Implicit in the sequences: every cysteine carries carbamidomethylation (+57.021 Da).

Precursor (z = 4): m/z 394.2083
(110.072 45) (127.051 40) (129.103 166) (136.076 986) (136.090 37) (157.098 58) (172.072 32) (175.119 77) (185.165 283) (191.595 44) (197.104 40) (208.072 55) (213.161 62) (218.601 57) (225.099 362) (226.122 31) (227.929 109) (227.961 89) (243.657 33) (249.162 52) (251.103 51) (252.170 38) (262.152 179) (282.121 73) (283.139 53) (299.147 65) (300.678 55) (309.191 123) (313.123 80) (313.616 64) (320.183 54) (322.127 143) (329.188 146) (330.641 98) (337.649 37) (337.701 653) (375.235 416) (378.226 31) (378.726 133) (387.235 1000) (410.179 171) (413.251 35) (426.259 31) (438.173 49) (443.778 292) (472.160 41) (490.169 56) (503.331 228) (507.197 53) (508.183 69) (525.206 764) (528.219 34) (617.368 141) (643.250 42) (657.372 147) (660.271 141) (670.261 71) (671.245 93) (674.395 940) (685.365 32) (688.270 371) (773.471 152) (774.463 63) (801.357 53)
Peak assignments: y1+ (175.119); y2+ (262.152); y3+ (375.235); y4+ (503.331); y4++ (252.170); y5+ (617.368); y5++ (309.191); y6+ (674.395); y6++ (337.701); y7+ (773.471); y7++ (387.235); y8++ (443.778); b2+ (225.099); b3+ (282.121); b4+ (410.179); b5+ (525.206); b6+ (688.270); b7+ (801.357); y4-NH3++ (243.657); y5-NH3++ (300.678); y6-NH3+ (657.372); y6-NH3++ (329.188); y7-NH3++ (378.726); b5-H2O+ (507.197); b5-NH3+ (508.183); b6-H2O+ (670.261); b6-NH3+ (671.245); a2+ (197.104); a6+ (660.271); int(VG-CO) (129.103); int(VG) (157.098); int(GN) (172.072); int(LV-CO) (185.165); int(LV) (213.161); int(GNKL) (413.251); int(HGQD) (438.173); immonium H (110.072); immonium Y (136.076)
Possible sequences:
1. SHGQDYLVGNKLSR (prob. 99%)
Modifications: none; Elemental formula: C67H108N22O22; Calculated monoisotopic mass: 1572.8009 Da; Error: +2.1 ppm; Matched intensity: 85%; Organism: Heterocephalus glaber

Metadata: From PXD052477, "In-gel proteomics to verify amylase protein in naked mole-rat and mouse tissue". Organisms in this study: Mus musculus and Heterocephalus glaber. Sample conditions: extract: in-gel tryptic digest. Digestion of the proteins employed trypsin. Precursors were fragmented using HCD; instrument: Orbitrap Exploris 480.